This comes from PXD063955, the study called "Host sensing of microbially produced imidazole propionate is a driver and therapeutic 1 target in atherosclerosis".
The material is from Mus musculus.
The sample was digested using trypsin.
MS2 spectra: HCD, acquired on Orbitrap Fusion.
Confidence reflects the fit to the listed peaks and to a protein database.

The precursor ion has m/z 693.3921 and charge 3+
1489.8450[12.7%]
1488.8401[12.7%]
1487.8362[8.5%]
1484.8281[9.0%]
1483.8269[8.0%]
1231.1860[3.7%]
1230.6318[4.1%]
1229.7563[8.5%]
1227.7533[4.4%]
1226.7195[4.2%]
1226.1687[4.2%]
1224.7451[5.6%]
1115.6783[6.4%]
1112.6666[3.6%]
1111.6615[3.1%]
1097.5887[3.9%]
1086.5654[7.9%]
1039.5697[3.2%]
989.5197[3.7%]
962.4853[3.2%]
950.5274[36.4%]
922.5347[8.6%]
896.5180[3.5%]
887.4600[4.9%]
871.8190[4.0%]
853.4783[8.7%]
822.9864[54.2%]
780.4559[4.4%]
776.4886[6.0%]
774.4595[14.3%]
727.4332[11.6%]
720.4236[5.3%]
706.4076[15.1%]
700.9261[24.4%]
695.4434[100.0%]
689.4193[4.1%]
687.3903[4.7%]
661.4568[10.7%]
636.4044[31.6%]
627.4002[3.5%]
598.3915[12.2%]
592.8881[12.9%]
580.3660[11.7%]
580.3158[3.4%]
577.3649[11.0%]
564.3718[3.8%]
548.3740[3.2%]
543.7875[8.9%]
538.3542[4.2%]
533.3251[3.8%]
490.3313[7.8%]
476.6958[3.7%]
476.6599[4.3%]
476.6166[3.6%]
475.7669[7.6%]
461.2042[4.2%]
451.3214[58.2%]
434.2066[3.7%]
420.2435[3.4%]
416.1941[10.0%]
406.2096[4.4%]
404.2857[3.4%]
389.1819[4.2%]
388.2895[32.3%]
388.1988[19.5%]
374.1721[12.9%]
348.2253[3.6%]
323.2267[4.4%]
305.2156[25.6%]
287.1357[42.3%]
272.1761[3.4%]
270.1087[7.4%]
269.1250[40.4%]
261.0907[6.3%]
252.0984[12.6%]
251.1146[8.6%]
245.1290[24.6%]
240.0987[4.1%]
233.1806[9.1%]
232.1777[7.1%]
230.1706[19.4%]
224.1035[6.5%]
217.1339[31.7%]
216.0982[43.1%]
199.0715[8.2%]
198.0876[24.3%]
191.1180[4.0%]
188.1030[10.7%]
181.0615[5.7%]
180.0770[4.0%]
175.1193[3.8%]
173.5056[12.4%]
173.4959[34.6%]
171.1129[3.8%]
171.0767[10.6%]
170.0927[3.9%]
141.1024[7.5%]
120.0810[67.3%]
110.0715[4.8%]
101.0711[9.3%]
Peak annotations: 451.3214 [y1+ +K[TMTpro]], 598.3915 [y2+ +F], 695.4434 [y3+ +P], 348.2253 [y3++], 564.3718 [y4++ +K[TMTpro]], 592.8881 [y5++ +G], 636.4044 [y6++ +S], 700.9261 [y7++ +E], 774.4595 [y8++ +F], 822.9864 [y9++ +P], 896.5180 [y10++ +F], 216.0982 [b2+ +QS], 287.1357 [b3+ +A], 434.2066 [b4+ +F], 627.4002 [y6-H2O++], 198.0876 [b2-H2O+], 199.0715 [b2-NH3+], 269.1250 [b3-H2O+], 270.1087 [b3-NH3+], 416.1941 [b4-H2O+], 101.0711 [a1+], 188.1030 [a2+], 406.2096 [a4+], 687.3903 [precursor-H2O+++], 217.1339 [int(FP-CO)], 245.1290 [int(FP)], 374.1721 [int(PFE)], 461.2042 [int(PFES)], 490.3313 [int(GK[TMTpro])], 577.3649 [int(SGK[TMTpro])], 706.4076 [int(ESGK[TMTpro])], 950.5274 [int(PFESGK[TMTpro])], 120.0810 [immonium F], 305.2156 [intact tag]
Peptide call: QSAFPFESGK[TMTpro]PFK[TMTpro] - 99%
PTMs: a TMTpro tag on K10 and a TMTpro tag on K13
Matched intensity: 61%
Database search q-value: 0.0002
Taxon: Mus musculus
Observed mass: 2077.154 Da
Order taken from the database: Q1-S2